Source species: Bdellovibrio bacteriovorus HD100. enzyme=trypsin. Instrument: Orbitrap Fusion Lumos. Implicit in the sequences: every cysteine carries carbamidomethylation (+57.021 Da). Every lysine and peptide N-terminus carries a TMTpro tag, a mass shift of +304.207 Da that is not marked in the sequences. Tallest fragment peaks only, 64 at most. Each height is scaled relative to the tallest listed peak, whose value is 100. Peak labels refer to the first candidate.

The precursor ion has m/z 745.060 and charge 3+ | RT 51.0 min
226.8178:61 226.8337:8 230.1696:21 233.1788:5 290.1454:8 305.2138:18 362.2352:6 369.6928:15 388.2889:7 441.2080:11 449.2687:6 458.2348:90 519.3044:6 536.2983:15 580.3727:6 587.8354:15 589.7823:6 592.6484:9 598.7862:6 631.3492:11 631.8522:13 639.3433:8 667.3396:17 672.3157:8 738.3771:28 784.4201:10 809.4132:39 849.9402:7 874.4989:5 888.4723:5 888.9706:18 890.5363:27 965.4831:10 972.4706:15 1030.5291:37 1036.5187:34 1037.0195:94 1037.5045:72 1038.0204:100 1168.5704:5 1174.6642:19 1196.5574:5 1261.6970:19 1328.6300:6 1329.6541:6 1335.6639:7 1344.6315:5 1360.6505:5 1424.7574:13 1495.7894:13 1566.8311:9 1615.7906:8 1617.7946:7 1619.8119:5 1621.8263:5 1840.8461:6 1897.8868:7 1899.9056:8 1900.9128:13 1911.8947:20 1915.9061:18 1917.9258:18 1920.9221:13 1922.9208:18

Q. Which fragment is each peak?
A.
m/z 290.1454: y(2)+
m/z 458.2348: y(4)+
m/z 890.5363: y(5)+
m/z 519.3044: y(6)++
m/z 1174.6642: y(7)+
m/z 587.8354: y(7)++
m/z 1261.6970: y(8)+
m/z 631.3492: y(8)++
m/z 1424.7574: y(9)+
m/z 1495.7894: y(10)+
m/z 1566.8311: y(11)+
m/z 362.2352: b(1)+
m/z 449.2687: b(2)+
m/z 536.2983: b(3)+
m/z 667.3396: b(4)+
m/z 738.3771: b(5)+
m/z 809.4132: b(6)+
m/z 972.4706: b(7)+
m/z 1196.5574: b(9)+
m/z 598.7862: b(9)++
m/z 672.3157: b(10)++
m/z 888.4723: b(11)++
m/z 441.2080: y(4)-NH3+
m/z 589.7823: b(9)-H2O++
m/z 639.3433: a(4)+
m/z 1168.5704: a(9)+
m/z 305.2138: intact tag
m/z 631.8522: y(8)++ isotope

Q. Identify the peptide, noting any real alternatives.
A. GSSMAAYSHFKPADR
Chance of being right: 0.99

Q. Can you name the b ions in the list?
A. b1, b2, b3, b4, b5, b6, b7, b9, b10 and b11.

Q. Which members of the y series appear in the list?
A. y2, y4, y5, y6, y7, y8, y9, y10 and y11.